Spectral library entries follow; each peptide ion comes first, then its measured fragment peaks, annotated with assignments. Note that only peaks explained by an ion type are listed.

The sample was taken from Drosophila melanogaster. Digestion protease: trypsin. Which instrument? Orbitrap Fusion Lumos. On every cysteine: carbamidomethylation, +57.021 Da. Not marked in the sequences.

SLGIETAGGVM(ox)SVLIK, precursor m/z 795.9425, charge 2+
<peaks>
143.117 [11] "internal LG-CO"
147.112 [12] "y1+"
171.111 [6] "internal LG"
173.127 [16] "a2+"
201.122 [13] "b2+"
258.144 [42] "b3+"
300.154 [6] "internal GIE"
343.233 [24] "a4+"
371.227 [14] "b4+"
373.278 [13] "y3+"
654.337 [9] "b7-H2O+"
658.369 [7] "y13-H2O++"
706.411 [17] "y6+"
855.526 [20] "y9-CH4SO+"
919.525 [88] "y9+"
990.558 [59] "y10+"
1027.607 [24] "y11-CH4SO+"
1091.608 [85] "y11+"
1156.645 [31] "y12-CH4SO+"
1202.646 [11] "y12-H2O+"
1220.644 [100] "y12+"
1390.761 [19] "y14+"
</peaks>
Certainty: very strong, 99%

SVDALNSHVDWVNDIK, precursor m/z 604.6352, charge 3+
<peaks>
147.111 [4] "y1+"
159.112 [41] "a2+"
187.073 [2] "internal DA"
187.107 [7] "b2+"
260.197 [8] "y2+"
302.132 [4] "b3+"
489.269 [3] "y4+"
582.290 [3] "b6-H2O+"
606.810 [3] "y10++"
663.825 [6] "y11++"
720.368 [7] "y12++"
755.883 [7] "y13++"
756.397 [5] "y6-H2O+"
774.421 [3] "y6+"
804.885 [4] "y14-NH3++"
889.438 [9] "y7+"
1125.560 [4] "y9+"
1212.583 [4] "y10+"
1607.759 [12] "y14-H2O+"
1625.787 [100] "y14+"
</peaks>
Certainty: very strong, 99%